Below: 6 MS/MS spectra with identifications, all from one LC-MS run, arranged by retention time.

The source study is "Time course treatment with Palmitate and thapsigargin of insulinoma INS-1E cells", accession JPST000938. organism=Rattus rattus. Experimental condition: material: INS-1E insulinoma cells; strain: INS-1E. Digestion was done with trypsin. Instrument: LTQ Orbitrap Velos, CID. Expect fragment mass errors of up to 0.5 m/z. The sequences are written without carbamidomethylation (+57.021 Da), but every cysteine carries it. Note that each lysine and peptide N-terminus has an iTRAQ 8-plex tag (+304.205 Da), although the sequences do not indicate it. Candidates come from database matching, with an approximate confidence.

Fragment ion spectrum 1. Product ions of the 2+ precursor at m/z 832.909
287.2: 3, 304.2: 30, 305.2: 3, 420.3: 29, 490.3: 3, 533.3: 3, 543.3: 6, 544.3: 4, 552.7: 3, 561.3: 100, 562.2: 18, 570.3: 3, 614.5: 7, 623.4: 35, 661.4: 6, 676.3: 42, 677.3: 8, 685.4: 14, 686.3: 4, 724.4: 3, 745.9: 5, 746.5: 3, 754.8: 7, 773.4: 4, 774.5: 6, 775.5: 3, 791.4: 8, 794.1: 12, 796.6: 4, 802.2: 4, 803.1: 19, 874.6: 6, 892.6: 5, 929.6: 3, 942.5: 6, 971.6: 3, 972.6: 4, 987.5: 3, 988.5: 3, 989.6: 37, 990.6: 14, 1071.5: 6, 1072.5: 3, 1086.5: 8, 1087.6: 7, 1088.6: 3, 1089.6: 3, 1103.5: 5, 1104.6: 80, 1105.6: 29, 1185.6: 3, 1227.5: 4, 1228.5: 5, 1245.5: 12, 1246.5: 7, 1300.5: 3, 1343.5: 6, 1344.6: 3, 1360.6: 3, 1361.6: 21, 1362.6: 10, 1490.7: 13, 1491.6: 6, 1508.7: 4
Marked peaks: 287.2 y2-NH3 | 304.2 y2 | 420.3 b1 | 490.3 y4 | 533.3 b2 | 543.3 y5-H2O | 561.3 y5 | 562.2 y5 M+1 | 623.4 y11 2+ | 661.4 b3 | 676.3 y6 | 677.3 y6 M+1 | 773.4 y7-H2O | 791.4 y7 | 874.6 b5 | 929.6 y8-H2O | 971.6 b6-H2O | 972.6 b6-NH3 | 987.5 y9-NH3 | 989.6 b6 | 990.6 b6 M+1 | 1086.5 b7-H2O | 1104.6 b7 | 1105.6 b7 M+1 | 1227.5 y11-H2O | 1228.5 y11-NH3 | 1245.5 y11 | 1246.5 y11 M+1 | 1361.6 b10 | 1362.6 b10 M+1 | 1490.7 b11 | 1491.6 b11 M+1
Best hit: DLQGRDDAGEER
Match confidence: 0.99
PTMs: only the fixed ones
Elemental formula: C59[13C]7H109N22[15N]O27
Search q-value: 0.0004

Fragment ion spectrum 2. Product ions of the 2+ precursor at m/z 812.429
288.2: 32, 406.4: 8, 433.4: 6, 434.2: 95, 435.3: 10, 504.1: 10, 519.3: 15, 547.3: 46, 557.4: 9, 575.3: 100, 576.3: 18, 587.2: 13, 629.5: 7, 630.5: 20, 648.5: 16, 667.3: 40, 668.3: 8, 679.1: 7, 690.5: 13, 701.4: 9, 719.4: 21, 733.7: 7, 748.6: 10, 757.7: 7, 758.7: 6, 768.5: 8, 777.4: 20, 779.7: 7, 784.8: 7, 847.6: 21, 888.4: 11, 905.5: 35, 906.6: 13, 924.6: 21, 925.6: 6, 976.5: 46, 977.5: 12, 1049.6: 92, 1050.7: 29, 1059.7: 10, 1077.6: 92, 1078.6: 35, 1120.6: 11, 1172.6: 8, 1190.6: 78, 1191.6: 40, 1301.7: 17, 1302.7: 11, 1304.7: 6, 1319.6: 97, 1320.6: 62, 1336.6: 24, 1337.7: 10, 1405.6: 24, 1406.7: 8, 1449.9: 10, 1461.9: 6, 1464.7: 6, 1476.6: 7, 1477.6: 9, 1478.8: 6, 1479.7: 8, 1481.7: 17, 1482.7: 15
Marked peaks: 288.2 y2 | 406.4 a1 | 434.2 b1 | 435.3 b1 M+1 | 519.3 a2 | 547.3 b2 | 557.4 y5-H2O | 575.3 y5 | 576.3 y5 M+1 | 630.5 b3-H2O | 648.5 b3 | 690.5 y6 | 701.4 b4-H2O | 719.4 b4 | 777.4 y7 | 847.6 b5 | 888.4 y8-NH3 | 905.5 y8 | 906.6 y8 M+1 | 976.5 y9 | 977.5 y9 M+1 | 1049.6 b7 | 1050.7 b7 M+1 | 1077.6 y10 | 1078.6 y10 M+1 | 1120.6 b8 | 1172.6 y11-H2O | 1190.6 y11 | 1191.6 y11 M+1 | 1319.6 b10-NH3 | 1320.6 b10-NH3 M+1 | 1336.6 b10 | 1337.7 b10 M+1 | 1449.9 b11
Best hit: EITAQSDASEIR
Match confidence: 0.99
PTMs: only the fixed ones
Elemental formula: C60[13C]7H114N19[15N]O26
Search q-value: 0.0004

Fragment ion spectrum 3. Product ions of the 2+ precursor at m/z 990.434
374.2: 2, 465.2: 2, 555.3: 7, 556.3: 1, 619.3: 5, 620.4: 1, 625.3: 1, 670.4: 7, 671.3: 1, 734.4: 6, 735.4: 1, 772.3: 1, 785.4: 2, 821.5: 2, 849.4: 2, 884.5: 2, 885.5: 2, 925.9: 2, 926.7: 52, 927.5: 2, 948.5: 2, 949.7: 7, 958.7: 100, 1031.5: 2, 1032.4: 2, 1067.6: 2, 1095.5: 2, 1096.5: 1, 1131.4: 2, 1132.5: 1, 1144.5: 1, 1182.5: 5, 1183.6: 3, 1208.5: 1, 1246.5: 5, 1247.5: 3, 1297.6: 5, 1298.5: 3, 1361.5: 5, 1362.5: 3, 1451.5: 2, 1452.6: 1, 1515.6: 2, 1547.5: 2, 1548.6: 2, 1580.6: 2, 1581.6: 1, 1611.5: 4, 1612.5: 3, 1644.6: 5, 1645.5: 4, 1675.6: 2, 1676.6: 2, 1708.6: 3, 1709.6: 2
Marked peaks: 465.2 b1 | 619.3 y5 | 620.4 y5 M+1 | 734.4 y6 | 735.4 y6 M+1 | 849.4 y7 | 885.5 b4 | 1032.4 b5 | 1095.5 y9 | 1096.5 y9 M+1 | 1131.4 b6 | 1132.5 b6 M+1 | 1246.5 b7 | 1247.5 b7 M+1 | 1361.5 b8 | 1362.5 b8 M+1 | 1708.6 b11 | 1709.6 b11 M+1
Best hit: CCM(+15.99)LFVDDM(+15.99)AEPR
Match confidence: 0.90
PTMs: oxidation on M3 and oxidation on M9
Elemental formula: C74[13C]7H130N21[15N]O27S4
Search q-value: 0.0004

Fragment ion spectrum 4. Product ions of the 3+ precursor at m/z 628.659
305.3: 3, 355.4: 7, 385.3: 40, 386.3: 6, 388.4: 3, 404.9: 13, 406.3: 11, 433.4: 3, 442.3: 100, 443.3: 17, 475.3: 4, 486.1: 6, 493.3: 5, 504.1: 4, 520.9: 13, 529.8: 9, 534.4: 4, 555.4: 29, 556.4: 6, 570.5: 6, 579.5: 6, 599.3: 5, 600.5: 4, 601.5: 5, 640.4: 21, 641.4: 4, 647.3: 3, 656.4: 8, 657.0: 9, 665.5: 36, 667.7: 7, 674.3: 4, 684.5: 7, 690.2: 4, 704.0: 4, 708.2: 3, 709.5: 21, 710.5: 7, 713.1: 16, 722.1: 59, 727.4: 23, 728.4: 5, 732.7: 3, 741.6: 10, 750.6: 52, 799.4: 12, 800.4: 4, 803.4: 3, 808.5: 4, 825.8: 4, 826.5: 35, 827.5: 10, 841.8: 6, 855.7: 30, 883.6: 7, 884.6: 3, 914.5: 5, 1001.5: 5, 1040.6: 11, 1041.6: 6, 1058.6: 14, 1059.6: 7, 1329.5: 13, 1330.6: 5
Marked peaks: 385.3 y3 | 386.3 y3 M+1 | 406.3 b1 | 442.3 y4 | 443.3 y4 M+1 | 475.3 b2-H2O | 493.3 b2 | 520.9 y10-H2O 2+ | 529.8 y10 2+ | 534.4 b8-H2O 2+ | 555.4 y5 | 556.4 y5 M+1 | 579.5 y11 2+ | 640.4 b3 | 641.4 b3 M+1 | 656.4 b10-H2O 2+ | 665.5 b10 2+ | 684.5 y6 | 709.5 b4-H2O | 710.5 b4-H2O M+1 | 713.1 b11-H2O 2+ | 722.1 b11 2+ | 727.4 b4 | 728.4 b4 M+1 | 741.6 b12-H2O 2+ | 750.6 b12 2+ | 808.5 b5-H2O | 826.5 b5 | 827.5 b5 M+1 | 855.7 b14 2+ | 883.6 b6 | 884.6 b6 M+1 | 914.5 y8 | 1001.5 y9 | 1040.6 y10-H2O | 1041.6 y10-H2O M+1 | 1058.6 y10 | 1059.6 y10 M+1 | 1329.5 b10 | 1330.6 b10 M+1
Best hit: TSFSVGSDDELGPIR
Match confidence: 0.99
PTMs: only the fixed ones
Elemental formula: C74[13C]7H130N21[15N]O29
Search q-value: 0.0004

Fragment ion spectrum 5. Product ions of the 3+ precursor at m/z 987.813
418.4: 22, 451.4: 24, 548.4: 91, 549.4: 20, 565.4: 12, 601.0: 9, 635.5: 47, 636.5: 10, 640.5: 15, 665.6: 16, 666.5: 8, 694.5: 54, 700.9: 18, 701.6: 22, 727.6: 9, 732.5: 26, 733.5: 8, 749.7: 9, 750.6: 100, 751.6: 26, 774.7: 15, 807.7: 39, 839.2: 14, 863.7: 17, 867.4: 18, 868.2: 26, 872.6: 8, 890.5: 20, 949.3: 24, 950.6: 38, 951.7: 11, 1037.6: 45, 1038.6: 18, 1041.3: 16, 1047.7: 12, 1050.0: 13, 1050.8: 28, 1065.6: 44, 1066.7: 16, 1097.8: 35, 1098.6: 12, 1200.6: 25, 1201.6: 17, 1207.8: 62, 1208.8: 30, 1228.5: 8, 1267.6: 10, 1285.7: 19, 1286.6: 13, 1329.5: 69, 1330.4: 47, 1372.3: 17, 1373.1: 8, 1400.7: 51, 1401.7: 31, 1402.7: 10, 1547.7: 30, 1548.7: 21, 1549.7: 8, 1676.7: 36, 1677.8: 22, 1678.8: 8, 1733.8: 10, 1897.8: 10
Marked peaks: 451.4 y1 | 548.4 y2 | 549.4 y2 M+1 | 601.0 b7 2+ | 635.5 y3 | 636.5 y3 M+1 | 640.5 b3 | 665.6 b8 2+ | 700.9 b9 2+ | 727.6 b4 | 732.5 y4-H2O | 733.5 y4-H2O M+1 | 750.6 y4 | 751.6 y4 M+1 | 774.7 b10 2+ | 839.2 b11 2+ | 867.4 b12 2+ | 872.6 y13-H2O 2+ or b5-H2O | 890.5 b5 | 949.3 b13 2+ | 950.6 y6 | 951.7 y6 M+1 | 1037.6 b6 | 1038.6 b6 M+1 | 1041.3 b15-H2O 2+ | 1047.7 y7-H2O | 1050.0 b15 2+ | 1065.6 y7 | 1066.7 y7 M+1 | 1097.8 b16-H2O 2+ | 1200.6 b7 | 1201.6 b7 M+1 | 1207.8 b18 2+ | 1228.5 y8 | 1267.6 y9-H2O | 1285.7 y9 | 1286.6 y9 M+1 | 1400.7 b9 | 1401.7 b9 M+1 | 1547.7 b10 | 1548.7 b10 M+1 | 1676.7 b11 | 1677.8 b11 M+1 | 1733.8 b12
Best hit: TAYSYFYEAFEGYDSIDSPK
Match confidence: 0.99
PTMs: only the fixed ones
Elemental formula: C124[13C]14H193N27[15N]2O43
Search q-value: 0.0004

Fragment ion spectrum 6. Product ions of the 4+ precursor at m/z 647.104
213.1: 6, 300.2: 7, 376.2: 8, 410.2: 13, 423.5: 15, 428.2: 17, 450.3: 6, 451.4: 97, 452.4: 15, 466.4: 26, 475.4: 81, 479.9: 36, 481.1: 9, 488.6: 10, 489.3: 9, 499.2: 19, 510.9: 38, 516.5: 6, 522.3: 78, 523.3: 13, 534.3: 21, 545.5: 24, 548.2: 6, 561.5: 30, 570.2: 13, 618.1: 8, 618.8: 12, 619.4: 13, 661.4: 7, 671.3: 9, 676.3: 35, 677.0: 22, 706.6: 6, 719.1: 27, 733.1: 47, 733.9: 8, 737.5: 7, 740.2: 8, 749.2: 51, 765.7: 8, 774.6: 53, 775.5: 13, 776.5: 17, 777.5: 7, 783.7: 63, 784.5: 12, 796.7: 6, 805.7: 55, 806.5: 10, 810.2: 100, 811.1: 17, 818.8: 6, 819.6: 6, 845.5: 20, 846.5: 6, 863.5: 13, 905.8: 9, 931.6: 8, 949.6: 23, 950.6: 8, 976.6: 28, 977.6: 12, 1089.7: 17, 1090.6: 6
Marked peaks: 451.4 y1 | 452.4 y1 M+1 | 475.4 y6 2+ | 510.9 y7 2+ | 522.3 y2 | 523.3 y2 M+1 | 534.3 b3 | 545.5 b8 2+ | 561.5 y8 2+ | 618.1 y9 2+ | 618.8 b9 2+ | 676.3 b10 2+ | 733.1 b11 2+ | 737.5 y4 | 749.2 y11 2+ | 774.6 b12-H2O 2+ | 776.5 b5 | 777.5 b5 M+1 | 783.7 b12 2+ | 796.7 y12-H2O 2+ | 805.7 y12 2+ | 810.2 b13-H2O 2+ | 845.5 b6-H2O | 846.5 b6-H2O M+1 | 863.5 b6 | 905.8 y14 2+ | 931.6 y6-H2O | 949.6 y6 | 950.6 y6 M+1 | 976.6 b7 | 977.6 b7 M+1 | 1089.7 b8 | 1090.6 b8 M+1
Best hit: GTALESLIM(+15.99)DITAPDSQAK
Match confidence: 0.99
PTMs: oxidation on M9
Elemental formula: C97[13C]14H189N27[15N]2O38S
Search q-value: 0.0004